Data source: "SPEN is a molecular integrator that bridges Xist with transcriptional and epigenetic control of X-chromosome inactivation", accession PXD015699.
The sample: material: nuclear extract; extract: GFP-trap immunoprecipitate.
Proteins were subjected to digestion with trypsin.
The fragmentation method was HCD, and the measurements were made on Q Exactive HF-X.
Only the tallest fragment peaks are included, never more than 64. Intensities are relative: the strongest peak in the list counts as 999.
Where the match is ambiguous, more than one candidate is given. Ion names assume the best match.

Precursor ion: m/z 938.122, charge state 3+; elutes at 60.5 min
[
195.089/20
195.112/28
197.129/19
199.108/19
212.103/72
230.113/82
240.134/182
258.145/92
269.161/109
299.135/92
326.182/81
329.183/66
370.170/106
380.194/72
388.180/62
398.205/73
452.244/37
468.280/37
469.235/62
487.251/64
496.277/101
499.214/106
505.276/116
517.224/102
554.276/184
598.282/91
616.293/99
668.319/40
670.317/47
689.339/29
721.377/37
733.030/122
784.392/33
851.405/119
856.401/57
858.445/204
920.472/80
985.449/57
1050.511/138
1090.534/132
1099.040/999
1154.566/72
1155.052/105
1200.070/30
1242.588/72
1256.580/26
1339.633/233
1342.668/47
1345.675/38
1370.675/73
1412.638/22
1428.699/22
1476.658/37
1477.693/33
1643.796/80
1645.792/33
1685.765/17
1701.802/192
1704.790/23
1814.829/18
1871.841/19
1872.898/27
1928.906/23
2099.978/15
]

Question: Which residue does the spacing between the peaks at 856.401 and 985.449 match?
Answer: Spacing 129.048 -> glutamate (E), residue mass 129.043.

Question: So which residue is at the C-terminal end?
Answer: Leucine or isoleucine, i.e. L/I.

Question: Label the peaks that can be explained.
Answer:
- int(GH), 195.089
- int(PP), 195.112
- int(NP), 212.103
- int(SAA), 230.113
- b3-H2O, 240.134
- b3, 258.145
- y2, 269.161
- y3, 326.182
- b4, 329.183
- b5-H2O, 398.205
- b6, 487.251
- int(PPSTL), 496.277
- y5, 554.276
- b7-H2O, 598.282
- b7, 616.293
- y6, 668.319
- y13++, 670.317
- y17++, 851.405
- y8, 856.401
- y9, 985.449
- y21++, 1050.511
- y22-NH3++, 1090.534
- y22++, 1099.040
- y23-NH3++, 1155.052
- y12, 1242.588
- y13, 1339.633
- y17, 1701.802

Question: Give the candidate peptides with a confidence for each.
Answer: VSAASAEPPSTLPGAHPGLSESTNPMGHL, 99%

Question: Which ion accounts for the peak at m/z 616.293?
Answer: Peak at m/z 616.293, assigned b7: the first 7 residues (VSAASAE), charge 1+.